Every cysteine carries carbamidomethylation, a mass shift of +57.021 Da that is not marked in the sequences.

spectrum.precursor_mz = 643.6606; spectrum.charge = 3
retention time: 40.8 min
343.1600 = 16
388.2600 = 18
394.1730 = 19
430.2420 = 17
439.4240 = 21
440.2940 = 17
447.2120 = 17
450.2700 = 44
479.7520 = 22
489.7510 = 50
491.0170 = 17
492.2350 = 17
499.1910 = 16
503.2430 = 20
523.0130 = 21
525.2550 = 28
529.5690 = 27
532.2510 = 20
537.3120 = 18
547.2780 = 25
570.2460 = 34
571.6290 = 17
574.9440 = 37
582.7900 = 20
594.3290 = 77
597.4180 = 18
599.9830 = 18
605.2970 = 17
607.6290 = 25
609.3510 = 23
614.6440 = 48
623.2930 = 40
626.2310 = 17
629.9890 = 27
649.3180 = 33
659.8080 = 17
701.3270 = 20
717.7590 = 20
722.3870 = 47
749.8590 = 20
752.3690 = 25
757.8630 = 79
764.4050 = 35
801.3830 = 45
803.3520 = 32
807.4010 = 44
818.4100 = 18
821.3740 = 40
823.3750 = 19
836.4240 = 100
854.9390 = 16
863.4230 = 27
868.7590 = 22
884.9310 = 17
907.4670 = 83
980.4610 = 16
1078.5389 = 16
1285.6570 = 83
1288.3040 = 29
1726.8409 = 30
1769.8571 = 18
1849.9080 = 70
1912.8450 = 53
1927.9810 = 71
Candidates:
- TTLVLDQNLANQGSFGVK plus an aluminium ion in place of three protons (+23.958 Da), site not determined, probability 0.90
Observed mass: 1927.960 Da
Fragment annotation:
ion	m/z
y4+	450.2700
y5+	537.3120
y6+	594.3290
b6-H2O+	649.3180
y13++	701.3270
y7+	722.3870
y14++	757.8630
y15++	807.4010
y8-H2O+	818.4100
y8+	836.4240
y16-H2O++	854.9390
y9+	907.4670
y16+	1726.8409

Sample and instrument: Sample: Flavobacterium johnsoniae. Proteins were cut into peptides with trypsin. Data acquired on timsTOF Pro.